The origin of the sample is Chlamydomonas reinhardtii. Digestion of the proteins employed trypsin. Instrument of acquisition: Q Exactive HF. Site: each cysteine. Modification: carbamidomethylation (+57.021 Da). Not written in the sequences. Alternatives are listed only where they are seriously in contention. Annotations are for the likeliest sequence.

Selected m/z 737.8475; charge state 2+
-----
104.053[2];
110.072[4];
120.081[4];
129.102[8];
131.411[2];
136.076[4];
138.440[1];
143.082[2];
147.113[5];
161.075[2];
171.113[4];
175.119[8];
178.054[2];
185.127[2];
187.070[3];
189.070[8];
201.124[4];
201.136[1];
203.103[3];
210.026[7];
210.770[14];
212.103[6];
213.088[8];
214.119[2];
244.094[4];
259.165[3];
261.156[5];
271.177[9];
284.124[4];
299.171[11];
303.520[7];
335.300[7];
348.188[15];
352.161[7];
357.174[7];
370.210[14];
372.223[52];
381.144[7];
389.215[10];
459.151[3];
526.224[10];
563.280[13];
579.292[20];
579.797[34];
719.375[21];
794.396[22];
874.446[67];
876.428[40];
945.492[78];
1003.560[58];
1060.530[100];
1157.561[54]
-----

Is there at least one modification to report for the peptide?
None to report.

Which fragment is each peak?
* 147.113 = y1
* 261.156 = y2
* 348.188 = y3
* 874.446 = y8
* 945.492 = y9
* 1060.530 = y10
* 1157.561 = y11
* 579.292 = y11(2+)
* 189.070 = b2
* 129.102 = y1-H2O
* 161.075 = a2
* 185.127 = internal-AL
* 187.070 = internal-GE
* 201.124 = internal-LS
* 213.088 = internal-PD
* 284.124 = internal-GEP
* 299.171 = internal-LNA
* 104.053 = Imm-M

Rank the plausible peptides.
MGEPDADLNALSNK (confidence 0.99)

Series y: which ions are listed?
y1, y2, y3, y8, y9, y10 and y11.

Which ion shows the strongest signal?
What appears at m/z 1060.530 is y10, namely the last 10 residues (DADLNALSNK), charge 1+.

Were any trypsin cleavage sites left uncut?
Missed cleavages: none.

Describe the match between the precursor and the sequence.
The theoretical m/z is 737.8458, which gives an error of +2.4 ppm.